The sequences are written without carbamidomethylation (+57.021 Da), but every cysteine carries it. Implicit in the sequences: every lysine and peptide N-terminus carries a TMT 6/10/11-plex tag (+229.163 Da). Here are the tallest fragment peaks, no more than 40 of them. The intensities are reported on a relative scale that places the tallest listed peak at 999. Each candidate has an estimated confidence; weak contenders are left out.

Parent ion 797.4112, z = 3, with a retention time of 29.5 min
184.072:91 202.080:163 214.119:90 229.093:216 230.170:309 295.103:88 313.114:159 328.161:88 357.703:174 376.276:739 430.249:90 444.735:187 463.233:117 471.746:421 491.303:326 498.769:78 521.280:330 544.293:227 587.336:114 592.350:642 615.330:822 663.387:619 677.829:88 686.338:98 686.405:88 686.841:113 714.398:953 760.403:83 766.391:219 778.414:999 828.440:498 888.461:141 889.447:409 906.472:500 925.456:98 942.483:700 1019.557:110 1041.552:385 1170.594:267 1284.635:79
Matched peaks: y1 (376.276); y2 (491.303); y3 (592.350); y4 (663.387); y5 (778.414); y6 (906.472); y7 (1019.557); b2 (430.249); b3 (544.293); b4 (615.330); b5 (714.398); b6 (828.440); b7 (942.483); b8 (1041.552); b9 (1170.594); b10 (1284.635); y5-H2O (760.403); y6-NH3 (889.447); y6-H2O 2+ (444.735); b7-NH3 (925.456); a4 (587.336); a5 (686.405); int(NS-H2O) (184.072); int(NS) (202.080); int(VN) (214.119); int(NN) (229.093); int(VNN) (328.161); tag ion (230.170)
Peptide: AENAVNNVENSLQN(+0.98)ATDK
Probability: 99%
Mods: deamidation on N14 | Theoretical neutral mass: 2389.2127 Da | Intensity explained: 83% | Cleavages seen: 16 of 17 | Observed mass: 2389.212 Da

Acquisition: Biological source: Chryseobacterium sp. P567. Sample conditions: strain: WX1; material: cells; time: 24 h; medium: doxycycline degradation medium. Protein cleavage by trypsin. For these measurements the instrument was Orbitrap Exploris 480 and fragmentation was done by HCD.